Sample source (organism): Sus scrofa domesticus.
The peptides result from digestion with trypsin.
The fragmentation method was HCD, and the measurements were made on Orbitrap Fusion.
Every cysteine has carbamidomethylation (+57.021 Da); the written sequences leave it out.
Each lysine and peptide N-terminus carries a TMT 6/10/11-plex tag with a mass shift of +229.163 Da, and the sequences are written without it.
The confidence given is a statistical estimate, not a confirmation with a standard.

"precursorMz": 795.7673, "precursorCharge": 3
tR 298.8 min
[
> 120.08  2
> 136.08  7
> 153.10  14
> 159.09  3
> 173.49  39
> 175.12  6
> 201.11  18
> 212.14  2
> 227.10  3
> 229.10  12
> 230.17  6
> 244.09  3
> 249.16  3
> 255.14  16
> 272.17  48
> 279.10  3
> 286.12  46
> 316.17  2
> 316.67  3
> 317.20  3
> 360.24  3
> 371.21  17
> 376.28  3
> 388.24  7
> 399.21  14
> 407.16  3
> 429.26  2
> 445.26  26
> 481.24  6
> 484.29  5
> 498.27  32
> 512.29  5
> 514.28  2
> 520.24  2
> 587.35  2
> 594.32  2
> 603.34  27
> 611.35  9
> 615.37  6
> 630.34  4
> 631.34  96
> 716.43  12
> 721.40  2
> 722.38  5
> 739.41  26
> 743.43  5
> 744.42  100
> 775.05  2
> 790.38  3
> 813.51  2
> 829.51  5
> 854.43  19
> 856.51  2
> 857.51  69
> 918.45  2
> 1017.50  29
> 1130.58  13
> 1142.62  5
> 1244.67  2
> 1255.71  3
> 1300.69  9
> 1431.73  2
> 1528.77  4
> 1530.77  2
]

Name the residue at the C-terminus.
Arginine, symbol R.

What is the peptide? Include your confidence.
1) SAGWIIPMGLLYDQLPEPR (99%)

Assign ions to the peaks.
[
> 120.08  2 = ?
> 136.08  7 = imm Y
> 153.10  14 = ?
> 159.09  3 = imm W
> 173.49  39 = ?
> 175.12  6 = y1
> 201.11  18 = int(PM-CO)
> 212.14  2 = ?
> 227.10  3 = int(PE)
> 229.10  12 = int(PM)
> 230.17  6 = cleaved tag
> 244.09  3 = int(DQ)
> 249.16  3 = ?
> 255.14  16 = y2-NH3
> 272.17  48 = y2
> 279.10  3 = int(YD)
> 286.12  46 = int(PMG)
> 316.17  2 = ?
> 316.67  3 = ?
> 317.20  3 = b1
> 360.24  3 = a2
> 371.21  17 = ?
> 376.28  3 = ?
> 388.24  7 = b2
> 399.21  14 = int(IPMG)
> 407.16  3 = int(YDQ)
> 429.26  2 = ?
> 445.26  26 = b3
> 481.24  6 = y4-NH3
> 484.29  5 = ?
> 498.27  32 = y4
> 512.29  5 = int(PMGLL)
> 514.28  2 = ?
> 520.24  2 = int(LYDQ)
> 587.35  2 = ?
> 594.32  2 = y5-NH3
> 603.34  27 = a4
> 611.35  9 = y5
> 615.37  6 = ?
> 630.34  4 = ?
> 631.34  96 = b4
> 716.43  12 = a5
> 721.40  2 = y6-H2O
> 722.38  5 = y6-NH3
> 739.41  26 = y6
> 743.43  5 = ?
> 744.42  100 = b5
> 775.05  2 = ?
> 790.38  3 = ?
> 813.51  2 = ?
> 829.51  5 = a6
> 854.43  19 = y7
> 856.51  2 = ?
> 857.51  69 = b6
> 918.45  2 = ?
> 1017.50  29 = y8
> 1130.58  13 = y9
> 1142.62  5 = b9
> 1244.67  2 = ?
> 1255.71  3 = b10
> 1300.69  9 = y11
> 1431.73  2 = y12
> 1528.77  4 = y13
> 1530.77  2 = ?
]

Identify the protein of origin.
Serotransferrin (TF, P09571), residues 124 to 142 (not unique: other genes encoding it, 26).

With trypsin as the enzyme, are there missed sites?
There are none.

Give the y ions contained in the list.
y1, y2, y4, y5, y6, y7, y8, y9, y11, y12 and y13.